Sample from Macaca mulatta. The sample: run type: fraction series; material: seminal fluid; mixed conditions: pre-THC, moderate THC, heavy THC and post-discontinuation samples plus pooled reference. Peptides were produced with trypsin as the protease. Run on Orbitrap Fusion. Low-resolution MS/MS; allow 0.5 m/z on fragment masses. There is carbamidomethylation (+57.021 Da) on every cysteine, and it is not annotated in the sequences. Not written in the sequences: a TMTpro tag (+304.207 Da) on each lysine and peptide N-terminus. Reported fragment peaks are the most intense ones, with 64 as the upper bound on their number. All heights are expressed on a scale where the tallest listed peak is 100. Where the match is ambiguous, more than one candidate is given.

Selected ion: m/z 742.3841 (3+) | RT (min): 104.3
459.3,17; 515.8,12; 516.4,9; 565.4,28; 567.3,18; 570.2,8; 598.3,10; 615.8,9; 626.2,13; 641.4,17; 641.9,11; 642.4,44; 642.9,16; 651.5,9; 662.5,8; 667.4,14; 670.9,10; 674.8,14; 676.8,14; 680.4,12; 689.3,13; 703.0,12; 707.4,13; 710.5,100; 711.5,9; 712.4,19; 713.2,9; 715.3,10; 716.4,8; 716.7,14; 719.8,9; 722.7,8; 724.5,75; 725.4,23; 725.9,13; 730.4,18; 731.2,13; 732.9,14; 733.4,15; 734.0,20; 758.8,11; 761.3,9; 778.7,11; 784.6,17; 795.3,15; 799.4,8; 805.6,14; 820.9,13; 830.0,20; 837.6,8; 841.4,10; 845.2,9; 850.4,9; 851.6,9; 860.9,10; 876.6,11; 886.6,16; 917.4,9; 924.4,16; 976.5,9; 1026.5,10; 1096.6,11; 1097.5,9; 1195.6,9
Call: DIQAAGGIVTAEDLN(+0.98)NYR 60% / DIQAAGGIVTAEDLNN(+0.98)YR 25%
Positional isomers that this scan does not fully resolve.
Peak identities for the leading candidate: 567.3 y4, 680.4 y5 +L, 795.3 y6 +D, 924.4 y7 +E, 1096.6 y9 +TA, 1195.6 y10 +V, 598.3 y10(2+), 917.4 b7, 565.4 b9(2+) +IV, 651.5 b11(2+) +TA, 830.0 b14(2+) +EDL, 642.4 b11-18(2+), 1097.5 y9 13C